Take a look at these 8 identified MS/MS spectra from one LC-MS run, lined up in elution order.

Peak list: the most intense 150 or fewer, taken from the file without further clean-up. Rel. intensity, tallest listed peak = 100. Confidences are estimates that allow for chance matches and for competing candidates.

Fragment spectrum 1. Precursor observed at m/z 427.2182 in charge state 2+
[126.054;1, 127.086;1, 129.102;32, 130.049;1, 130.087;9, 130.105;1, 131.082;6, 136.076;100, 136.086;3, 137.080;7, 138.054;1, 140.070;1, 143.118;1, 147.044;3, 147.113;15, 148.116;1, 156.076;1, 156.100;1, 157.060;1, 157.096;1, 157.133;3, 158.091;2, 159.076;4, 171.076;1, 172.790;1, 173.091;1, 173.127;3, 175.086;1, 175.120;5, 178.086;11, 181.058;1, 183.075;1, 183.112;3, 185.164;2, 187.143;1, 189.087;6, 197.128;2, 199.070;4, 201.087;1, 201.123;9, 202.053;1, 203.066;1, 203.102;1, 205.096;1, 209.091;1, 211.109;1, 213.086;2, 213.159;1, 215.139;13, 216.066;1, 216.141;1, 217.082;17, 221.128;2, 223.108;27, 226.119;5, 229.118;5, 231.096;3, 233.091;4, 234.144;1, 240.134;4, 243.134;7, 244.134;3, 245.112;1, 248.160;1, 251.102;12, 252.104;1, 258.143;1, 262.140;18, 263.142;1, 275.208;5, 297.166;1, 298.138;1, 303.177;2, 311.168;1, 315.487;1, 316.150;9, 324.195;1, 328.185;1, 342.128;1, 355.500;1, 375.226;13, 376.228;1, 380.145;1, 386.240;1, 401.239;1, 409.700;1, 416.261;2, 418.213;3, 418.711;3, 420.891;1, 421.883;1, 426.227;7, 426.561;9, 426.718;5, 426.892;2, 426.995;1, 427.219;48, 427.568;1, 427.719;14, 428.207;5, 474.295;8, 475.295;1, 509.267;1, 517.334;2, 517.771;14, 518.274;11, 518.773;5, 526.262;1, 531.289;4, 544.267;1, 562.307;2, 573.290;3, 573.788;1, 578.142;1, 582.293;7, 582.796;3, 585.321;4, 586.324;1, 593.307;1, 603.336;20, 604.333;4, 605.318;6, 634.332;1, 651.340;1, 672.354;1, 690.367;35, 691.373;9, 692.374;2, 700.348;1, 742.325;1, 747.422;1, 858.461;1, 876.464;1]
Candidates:
1) YSEVLDK, probability 99%
Marked peaks: 129.102 y1-18, 130.087 y1-17, 130.105 y1-18 iso1, 136.076 immonium Y, 137.080 immonium Y iso1, 147.113 y1, 148.116 y1 iso1, 185.164 internal-VL-28, 189.087 internal-SE-28, 199.070 internal-SE-18, 201.123 internal-EV-28, 211.109 internal-EV-18, 213.159 internal-VL, 217.082 internal-SE, 223.108 a2, 229.118 internal-EV, 233.091 b2-18, 245.112 y2-17, 251.102 b2, 252.104 b2 iso1, 262.140 y2, 263.142 y2 iso1, 298.138 internal-SEV-18, 316.150 internal-SEV, 328.185 internal-VLD, 375.226 y3, 376.228 y3 iso1, 380.145 b3, 418.213 prec-18^2, 427.219 prec^2, 427.719 prec^2 iso1, 474.295 y4, 475.295 y4 iso1, 585.321 y5-18, 586.324 y5-18 iso1, 603.336 y5, 604.333 y5 iso1, 672.354 y6-18, 690.367 y6, 691.373 y6 iso1, 692.374 y6 iso2

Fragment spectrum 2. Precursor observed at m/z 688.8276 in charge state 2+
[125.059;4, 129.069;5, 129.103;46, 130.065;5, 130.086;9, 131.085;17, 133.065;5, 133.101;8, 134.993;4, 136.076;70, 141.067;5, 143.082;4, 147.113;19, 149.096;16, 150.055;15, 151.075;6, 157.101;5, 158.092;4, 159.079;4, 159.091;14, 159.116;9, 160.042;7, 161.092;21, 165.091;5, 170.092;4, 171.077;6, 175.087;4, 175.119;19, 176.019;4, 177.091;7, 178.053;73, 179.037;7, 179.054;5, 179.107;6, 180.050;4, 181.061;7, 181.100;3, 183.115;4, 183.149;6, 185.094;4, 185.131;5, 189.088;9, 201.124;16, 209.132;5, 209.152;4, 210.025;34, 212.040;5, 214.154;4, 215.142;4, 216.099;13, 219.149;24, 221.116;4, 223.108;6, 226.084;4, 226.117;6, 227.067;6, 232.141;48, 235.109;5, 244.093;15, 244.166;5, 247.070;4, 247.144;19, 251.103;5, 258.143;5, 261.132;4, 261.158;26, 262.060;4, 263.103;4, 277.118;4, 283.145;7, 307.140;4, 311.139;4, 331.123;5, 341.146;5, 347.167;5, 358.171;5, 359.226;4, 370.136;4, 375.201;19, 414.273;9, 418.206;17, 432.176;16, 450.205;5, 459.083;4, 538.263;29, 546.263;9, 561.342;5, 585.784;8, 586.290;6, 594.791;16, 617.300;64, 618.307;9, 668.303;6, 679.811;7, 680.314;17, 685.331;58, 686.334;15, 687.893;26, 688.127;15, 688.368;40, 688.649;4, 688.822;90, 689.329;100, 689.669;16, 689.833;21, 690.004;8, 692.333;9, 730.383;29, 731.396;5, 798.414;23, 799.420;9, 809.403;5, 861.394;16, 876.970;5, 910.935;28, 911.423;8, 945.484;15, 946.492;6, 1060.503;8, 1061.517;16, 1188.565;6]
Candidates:
1) TSQDFIFYNNK, probability 99%
Marked peaks: 129.103 y1-18, 130.086 y1-17, 136.076 immonium Y, 147.113 y1, 161.092 a2, 171.077 b2-18, 189.088 b2, 261.158 y2, 331.123 internal-SQD, 358.171 y3-17, 375.201 y3, 432.176 b4, 538.263 y4, 585.784 y9-18^2, 586.290 y9-18^2 iso1, 594.791 y9^2, 668.303 y5-17, 679.811 prec-18^2, 680.314 prec-17^2, 685.331 y5, 686.334 y5 iso1, 692.333 b6, 798.414 y6, 799.420 y6 iso1, 945.484 y7, 946.492 y7 iso1, 1060.503 y8, 1188.565 y9

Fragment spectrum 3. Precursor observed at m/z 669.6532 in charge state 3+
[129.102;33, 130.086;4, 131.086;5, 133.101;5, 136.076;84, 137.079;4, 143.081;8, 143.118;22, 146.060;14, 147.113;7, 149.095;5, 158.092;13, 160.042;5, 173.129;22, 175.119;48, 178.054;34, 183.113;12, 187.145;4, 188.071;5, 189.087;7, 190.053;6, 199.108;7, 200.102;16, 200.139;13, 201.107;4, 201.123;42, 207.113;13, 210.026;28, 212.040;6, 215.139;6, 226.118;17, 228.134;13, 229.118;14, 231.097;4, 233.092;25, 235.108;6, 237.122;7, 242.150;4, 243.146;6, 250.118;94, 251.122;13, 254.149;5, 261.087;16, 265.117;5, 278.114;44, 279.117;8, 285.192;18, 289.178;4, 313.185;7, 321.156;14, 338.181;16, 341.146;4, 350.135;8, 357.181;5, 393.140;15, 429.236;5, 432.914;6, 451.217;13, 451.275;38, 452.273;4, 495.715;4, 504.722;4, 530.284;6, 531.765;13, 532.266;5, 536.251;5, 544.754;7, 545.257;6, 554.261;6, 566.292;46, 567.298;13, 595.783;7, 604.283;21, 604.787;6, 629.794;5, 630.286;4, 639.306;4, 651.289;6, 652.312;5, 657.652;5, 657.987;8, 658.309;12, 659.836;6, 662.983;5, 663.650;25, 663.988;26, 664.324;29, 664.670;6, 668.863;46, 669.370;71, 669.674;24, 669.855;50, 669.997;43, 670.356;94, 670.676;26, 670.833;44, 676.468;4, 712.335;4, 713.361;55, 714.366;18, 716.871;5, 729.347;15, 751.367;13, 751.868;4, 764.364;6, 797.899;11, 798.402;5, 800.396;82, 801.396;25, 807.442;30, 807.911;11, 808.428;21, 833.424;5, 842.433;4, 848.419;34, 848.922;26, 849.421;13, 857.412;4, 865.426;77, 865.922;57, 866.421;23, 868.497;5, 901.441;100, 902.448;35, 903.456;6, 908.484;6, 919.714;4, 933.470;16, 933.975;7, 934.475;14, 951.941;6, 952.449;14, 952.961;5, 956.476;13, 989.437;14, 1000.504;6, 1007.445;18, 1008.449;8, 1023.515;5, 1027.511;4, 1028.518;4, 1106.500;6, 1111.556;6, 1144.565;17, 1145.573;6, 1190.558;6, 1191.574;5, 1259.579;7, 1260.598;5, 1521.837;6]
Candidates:
1) NYDLNKDGSVTSFDIYR, probability 99%
Marked peaks: 136.076 immonium Y, 137.079 immonium Y iso1, 158.092 y1-17, 173.129 internal-VT-28, 175.119 y1, 183.113 internal-VT-18, 189.087 internal-TS, 200.139 internal-LN-28, 201.123 internal-VT, 207.113 internal-SF-28, 228.134 internal-LN, 229.118 internal-DL, 235.108 internal-SF, 243.146 internal-NK, 250.118 a2, 251.122 a2 iso1, 261.087 b2-17, 278.114 b2, 279.117 b2 iso1, 321.156 y2-17, 338.181 y2, 350.135 internal-SFD, 357.181 y5^2, 393.140 b3, 451.217 y7^2, 451.275 y3, 495.715 b9-17^2, 544.754 b10-18^2, 545.257 b10-18^2 iso1, 566.292 y4, 567.298 y4 iso1, 604.283 b11^2, 604.787 b11^2 iso1, 630.286 y11^2, 663.650 prec-18^3, 663.988 prec-18^3 iso1, 664.324 prec-18^3 iso2, 712.335 b13-18^2, 713.361 y5, 714.366 y5 iso1, 751.367 y13^2, 751.868 y13^2 iso1, 800.396 y6, 801.396 y6 iso1, 807.911 y14^2, 865.426 y15^2, 865.922 y15^2 iso1, 866.421 y15^2 iso2, 901.441 y7, 902.448 y7 iso1, 903.456 y7 iso2, 989.437 b9-18, 1000.504 y8, 1007.445 b9, 1008.449 b9 iso1, 1106.500 b10, 1144.565 y10, 1145.573 y10 iso1, 1259.579 y11
Further peaks fit a co-eluting peptide: AAGITYLQYANIC[Carbamidomethyl]GTHVR (3+), giving 143.081 b2, 200.102 b3, 313.185 b4, 729.347 y6, 842.433 y7, 956.476 y8, 1027.511 y9

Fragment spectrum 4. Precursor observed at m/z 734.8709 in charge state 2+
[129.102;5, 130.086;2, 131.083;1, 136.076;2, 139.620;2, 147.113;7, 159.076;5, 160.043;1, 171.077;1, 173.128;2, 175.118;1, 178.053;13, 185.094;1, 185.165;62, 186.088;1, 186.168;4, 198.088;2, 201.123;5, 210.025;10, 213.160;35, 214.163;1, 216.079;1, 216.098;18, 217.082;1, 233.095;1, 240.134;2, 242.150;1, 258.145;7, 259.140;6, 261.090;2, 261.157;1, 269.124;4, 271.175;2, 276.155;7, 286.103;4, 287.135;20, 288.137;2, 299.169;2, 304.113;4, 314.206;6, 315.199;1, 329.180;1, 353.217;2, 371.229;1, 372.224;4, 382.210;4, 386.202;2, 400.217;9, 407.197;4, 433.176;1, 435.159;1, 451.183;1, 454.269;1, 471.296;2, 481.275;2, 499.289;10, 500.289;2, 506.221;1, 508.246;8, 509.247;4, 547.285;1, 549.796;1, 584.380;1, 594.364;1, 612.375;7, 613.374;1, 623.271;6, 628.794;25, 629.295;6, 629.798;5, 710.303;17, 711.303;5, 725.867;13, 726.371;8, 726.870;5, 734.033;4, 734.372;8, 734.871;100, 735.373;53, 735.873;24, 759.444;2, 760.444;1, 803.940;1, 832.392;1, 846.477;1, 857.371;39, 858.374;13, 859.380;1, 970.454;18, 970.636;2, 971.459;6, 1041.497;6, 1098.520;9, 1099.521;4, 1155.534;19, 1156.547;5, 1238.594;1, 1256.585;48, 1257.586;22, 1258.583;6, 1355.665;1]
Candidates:
1) IVTGGAIFSDTMEK, probability 99%
Marked peaks: 129.102 y1-18, 130.086 y1-17, 131.083 internal-TG-28, 147.113 y1, 159.076 internal-TG, 173.128 internal-VT-28, 185.165 a2, 186.088 internal-GGA, 186.168 a2 iso1, 198.088 internal-TGG-18, 201.123 internal-VT, 213.160 b2, 214.163 b2 iso1, 216.098 internal-TGG, 217.082 internal-DT, 233.095 internal-TM, 242.150 internal-GAI, 258.145 y2-18, 261.090 internal-ME, 276.155 y2, 286.103 internal-SDT-18, 287.135 internal-TGGA, 288.137 internal-TGGA iso1, 304.113 internal-SDT, 314.206 b3, 353.217 b4-18, 371.229 b4, 407.197 y3, 435.159 internal-SDTM, 451.183 internal-FSDT, 471.296 a6, 481.275 b6-18, 499.289 b6, 500.289 b6 iso1, 508.246 y4, 509.247 y4 iso1, 584.380 a7, 594.364 b7-18, 612.375 b7, 613.374 b7 iso1, 623.271 y5, 628.794 y12^2, 629.295 y12^2 iso1, 629.798 y12^2 iso2, 710.303 y6, 711.303 y6 iso1, 725.867 prec-18^2, 726.371 prec-18^2 iso1, 726.870 prec-18^2 iso2, 734.871 prec^2, 735.373 prec^2 iso1, 735.873 prec^2 iso2, 759.444 b8, 760.444 b8 iso1, 846.477 b9, 857.371 y7, 858.374 y7 iso1, 859.380 y7 iso2, 970.454 y8, 971.459 y8 iso1, 1041.497 y9, 1098.520 y10, 1099.521 y10 iso1, 1155.534 y11, 1156.547 y11 iso1, 1238.594 y12-18, 1256.585 y12, 1257.586 y12 iso1, 1258.583 y12 iso2, 1355.665 y13

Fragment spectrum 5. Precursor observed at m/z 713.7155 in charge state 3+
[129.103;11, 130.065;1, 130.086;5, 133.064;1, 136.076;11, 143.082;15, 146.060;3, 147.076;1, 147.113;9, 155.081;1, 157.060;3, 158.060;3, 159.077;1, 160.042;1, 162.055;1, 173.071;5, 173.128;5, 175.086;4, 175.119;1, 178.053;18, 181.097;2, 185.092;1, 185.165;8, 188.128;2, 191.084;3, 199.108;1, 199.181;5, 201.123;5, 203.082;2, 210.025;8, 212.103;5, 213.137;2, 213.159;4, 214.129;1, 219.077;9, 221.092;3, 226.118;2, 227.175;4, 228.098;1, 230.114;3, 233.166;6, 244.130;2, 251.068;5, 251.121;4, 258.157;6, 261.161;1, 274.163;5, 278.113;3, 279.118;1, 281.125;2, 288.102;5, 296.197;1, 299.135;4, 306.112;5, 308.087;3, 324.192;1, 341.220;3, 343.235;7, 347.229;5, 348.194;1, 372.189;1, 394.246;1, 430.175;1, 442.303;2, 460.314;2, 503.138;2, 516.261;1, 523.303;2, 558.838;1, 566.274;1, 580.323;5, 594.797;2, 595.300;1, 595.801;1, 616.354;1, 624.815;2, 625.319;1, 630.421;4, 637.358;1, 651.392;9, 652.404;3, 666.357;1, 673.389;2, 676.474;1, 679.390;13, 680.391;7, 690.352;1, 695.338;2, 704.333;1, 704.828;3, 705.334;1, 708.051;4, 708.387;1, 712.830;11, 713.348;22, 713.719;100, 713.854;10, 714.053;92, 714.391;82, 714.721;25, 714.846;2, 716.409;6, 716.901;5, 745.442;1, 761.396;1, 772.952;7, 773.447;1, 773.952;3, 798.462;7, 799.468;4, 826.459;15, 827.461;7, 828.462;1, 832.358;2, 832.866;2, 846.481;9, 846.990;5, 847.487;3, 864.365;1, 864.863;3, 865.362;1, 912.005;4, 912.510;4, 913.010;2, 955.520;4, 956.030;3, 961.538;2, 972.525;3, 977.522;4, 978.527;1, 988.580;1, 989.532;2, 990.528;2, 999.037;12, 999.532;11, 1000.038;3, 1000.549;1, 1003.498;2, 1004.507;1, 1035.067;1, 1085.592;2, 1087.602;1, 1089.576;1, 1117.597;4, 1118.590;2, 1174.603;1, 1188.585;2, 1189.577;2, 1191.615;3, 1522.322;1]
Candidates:
1) AASSMFISLDKDKDGIISIK, probability 99%
Marked peaks: 129.103 y1-18, 130.086 y1-17, 143.082 b2, 147.113 y1, 212.103 b3-18, 230.114 b3, 288.102 internal-SSM-18, 299.135 b4-18, 306.112 internal-SSM, 347.229 y3, 348.194 internal-FIS, 430.175 b5-18, 442.303 y4-18, 460.314 y4, 558.838 y10^2, 616.354 y11^2, 630.421 y6, 666.357 y18^3, 713.719 prec^3, 714.053 prec^3 iso1, 714.391 prec^3 iso2, 714.721 prec^3 iso3, 716.409 y13^2, 745.442 y7, 772.952 y14^2, 773.447 y14^2 iso1, 846.481 y15^2, 846.990 y15^2 iso1, 847.487 y15^2 iso2, 912.005 y16^2, 912.510 y16^2 iso1, 913.010 y16^2 iso2, 955.520 y17^2, 956.030 y17^2 iso1, 999.037 y18^2, 999.532 y18^2 iso1, 1000.038 y18^2 iso2, 1000.549 y18^2 iso3

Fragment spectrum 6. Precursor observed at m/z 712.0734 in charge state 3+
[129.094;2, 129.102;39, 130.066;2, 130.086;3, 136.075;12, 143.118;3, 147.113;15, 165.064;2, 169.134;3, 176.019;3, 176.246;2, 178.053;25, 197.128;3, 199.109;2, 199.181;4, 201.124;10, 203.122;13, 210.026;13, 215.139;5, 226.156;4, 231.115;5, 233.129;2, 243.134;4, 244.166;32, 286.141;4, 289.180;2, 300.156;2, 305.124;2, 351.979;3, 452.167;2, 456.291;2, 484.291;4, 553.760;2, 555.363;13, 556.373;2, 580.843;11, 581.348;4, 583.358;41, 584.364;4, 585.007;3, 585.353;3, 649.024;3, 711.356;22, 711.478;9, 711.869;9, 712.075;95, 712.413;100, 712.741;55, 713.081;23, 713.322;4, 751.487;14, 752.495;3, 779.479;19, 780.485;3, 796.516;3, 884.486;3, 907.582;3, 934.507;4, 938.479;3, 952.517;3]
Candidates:
1) REVVVPVKFQFEFATLPK, probability 90%
Marked peaks: 129.102 y1-18, 130.086 y1-17, 147.113 y1, 226.156 y2-18, 244.166 y2, 456.291 a4, 484.291 b4, 555.363 a5, 583.358 b5, 584.364 b5 iso1, 712.075 prec^3, 712.413 prec^3 iso1, 751.487 a7, 752.495 a7 iso1, 779.479 b7, 780.485 b7 iso1, 907.582 b8, 934.507 y8-18, 952.517 y8

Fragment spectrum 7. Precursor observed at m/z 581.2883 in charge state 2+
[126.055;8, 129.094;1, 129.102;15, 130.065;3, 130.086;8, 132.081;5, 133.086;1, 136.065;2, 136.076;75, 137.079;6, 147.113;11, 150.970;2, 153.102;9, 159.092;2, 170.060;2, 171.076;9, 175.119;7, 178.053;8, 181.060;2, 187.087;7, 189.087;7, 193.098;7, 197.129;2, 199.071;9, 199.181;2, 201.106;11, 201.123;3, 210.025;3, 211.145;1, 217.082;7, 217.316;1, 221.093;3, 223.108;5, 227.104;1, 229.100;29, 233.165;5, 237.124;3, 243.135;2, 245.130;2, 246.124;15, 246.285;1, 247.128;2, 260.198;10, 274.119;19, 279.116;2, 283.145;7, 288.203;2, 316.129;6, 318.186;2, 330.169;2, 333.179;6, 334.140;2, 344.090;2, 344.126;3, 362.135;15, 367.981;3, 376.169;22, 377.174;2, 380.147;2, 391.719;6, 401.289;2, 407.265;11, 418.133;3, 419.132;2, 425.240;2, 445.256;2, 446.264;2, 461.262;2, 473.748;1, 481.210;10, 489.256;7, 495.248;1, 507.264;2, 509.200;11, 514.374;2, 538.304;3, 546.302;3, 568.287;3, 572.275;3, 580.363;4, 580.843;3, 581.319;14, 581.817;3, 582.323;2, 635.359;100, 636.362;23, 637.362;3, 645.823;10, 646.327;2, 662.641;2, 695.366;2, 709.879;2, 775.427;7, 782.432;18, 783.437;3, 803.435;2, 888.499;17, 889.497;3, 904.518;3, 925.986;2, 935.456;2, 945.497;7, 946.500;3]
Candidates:
1) ESYFPMFLK, probability 99%
Marked peaks: 129.102 y1-18, 130.086 y1-17, 136.076 immonium Y, 137.079 immonium Y iso1, 147.113 y1, 189.087 a2, 199.071 b2-18, 201.106 internal-PM-28, 217.082 b2, 229.100 internal-PM, 245.130 internal-FP, 260.198 y2, 279.116 internal-MF, 318.186 y5^2, 362.135 b3-18, 376.169 internal-FPM, 377.174 internal-FPM iso1, 380.147 b3, 391.719 y6^2, 407.265 y3, 489.256 internal-PMFL, 509.200 b4-18, 538.304 y4, 572.275 prec-18^2, 635.359 y5, 636.362 y5 iso1, 637.362 y5 iso2, 782.432 y6, 783.437 y6 iso1, 945.497 y7, 946.500 y7 iso1

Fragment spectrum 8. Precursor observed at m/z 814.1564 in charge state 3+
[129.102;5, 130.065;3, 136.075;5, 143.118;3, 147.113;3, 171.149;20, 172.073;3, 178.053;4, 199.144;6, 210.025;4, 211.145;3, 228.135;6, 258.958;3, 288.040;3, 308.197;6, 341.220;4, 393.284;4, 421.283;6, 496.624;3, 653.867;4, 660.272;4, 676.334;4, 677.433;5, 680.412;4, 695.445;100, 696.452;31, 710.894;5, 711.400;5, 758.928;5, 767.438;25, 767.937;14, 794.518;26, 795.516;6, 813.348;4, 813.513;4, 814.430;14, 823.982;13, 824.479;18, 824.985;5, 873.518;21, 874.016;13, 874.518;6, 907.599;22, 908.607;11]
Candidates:
1) VVGNELNKPELINILVPPLLQK, probability 90%
Marked peaks: 129.102 y1-18, 147.113 y1, 171.149 a2, 172.073 internal-GN, 199.144 b2, 211.145 internal-PL, 228.135 internal-LN, 308.197 internal-PPL, 341.220 internal-LIN, 421.283 internal-PPLL, 653.867 b12^2, 695.445 y6, 696.452 y6 iso1, 710.894 b13^2, 711.400 b13^2 iso1, 758.928 b14-17^2, 767.438 b14^2, 767.937 b14^2 iso1, 794.518 y7, 795.516 y7 iso1, 823.982 b15^2, 824.479 b15^2 iso1, 824.985 b15^2 iso2, 873.518 b16^2, 874.016 b16^2 iso1, 874.518 b16^2 iso2, 907.599 y8, 908.607 y8 iso1

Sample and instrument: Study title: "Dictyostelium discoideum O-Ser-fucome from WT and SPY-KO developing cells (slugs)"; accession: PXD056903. organism=Dictyostelium discoideum. O-fucosylated proteins of Dictyostelium discoideum slugs were captured by immunoprecipitation with anti-O-Ser-fucose antibodies. Wild-type AX3 was compared with a spy knockout lacking the O-fucosyltransferase, using three biological replicates with three technical replicates each. Protein cleavage by trypsin. Spectra were recorded on Q Exactive Plus using HCD fragmentation.